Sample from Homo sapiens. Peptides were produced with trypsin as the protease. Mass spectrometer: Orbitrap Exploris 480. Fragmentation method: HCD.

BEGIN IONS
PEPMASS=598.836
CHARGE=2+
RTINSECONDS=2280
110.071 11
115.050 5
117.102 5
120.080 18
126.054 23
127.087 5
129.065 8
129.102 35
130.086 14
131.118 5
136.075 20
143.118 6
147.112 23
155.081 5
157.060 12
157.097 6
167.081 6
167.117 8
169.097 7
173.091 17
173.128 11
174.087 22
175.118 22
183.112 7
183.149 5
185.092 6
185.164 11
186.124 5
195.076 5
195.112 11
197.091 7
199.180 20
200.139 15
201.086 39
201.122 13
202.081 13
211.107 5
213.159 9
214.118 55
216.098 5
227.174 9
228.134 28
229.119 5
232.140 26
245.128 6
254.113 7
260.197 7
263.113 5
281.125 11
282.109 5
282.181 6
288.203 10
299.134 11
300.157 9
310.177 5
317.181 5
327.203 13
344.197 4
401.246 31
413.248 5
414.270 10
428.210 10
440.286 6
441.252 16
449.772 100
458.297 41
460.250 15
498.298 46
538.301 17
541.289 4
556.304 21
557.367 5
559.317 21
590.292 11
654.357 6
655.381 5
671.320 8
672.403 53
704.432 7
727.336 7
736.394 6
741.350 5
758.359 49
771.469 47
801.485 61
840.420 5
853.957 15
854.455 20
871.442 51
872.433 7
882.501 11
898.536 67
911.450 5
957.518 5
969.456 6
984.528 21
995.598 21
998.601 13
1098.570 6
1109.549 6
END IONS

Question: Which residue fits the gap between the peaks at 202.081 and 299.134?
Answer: Measured gap 97.053 versus residue mass 97.053: a match to proline (P).

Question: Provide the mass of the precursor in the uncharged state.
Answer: 1195.657 Da, found by subtracting 1.00728 from the m/z and multiplying the difference by 2.

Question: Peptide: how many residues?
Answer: A total of 11 residues.

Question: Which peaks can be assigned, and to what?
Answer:
mz,ion
147.112,y_1 +K
260.197,y_2 +L
458.297,y_4 +PT
557.367,y_5 +V
704.432,y_6 +F
801.485,y_7 +P
401.246,y_7 2+
898.536,y_8 +P
449.772,y_8 2+
995.598,y_9 +P
498.298,y_9 2+
202.081,b_2 +NS
299.134,b_3 +P
129.102,y_1-H2O
130.086,y_1-NH3
440.286,y_4-H2O
281.125,b_3-H2O
282.109,b_3-NH3
174.087,a_2
344.197,int PFV
538.301,int PPPFV
655.381,int PFVPTL
120.080,imm. F

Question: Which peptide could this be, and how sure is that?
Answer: NSPPPFVPTLK
Chance of being right: 99%

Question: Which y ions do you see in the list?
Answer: y1, y2, y4, y5, y6, y7, y8 and y9.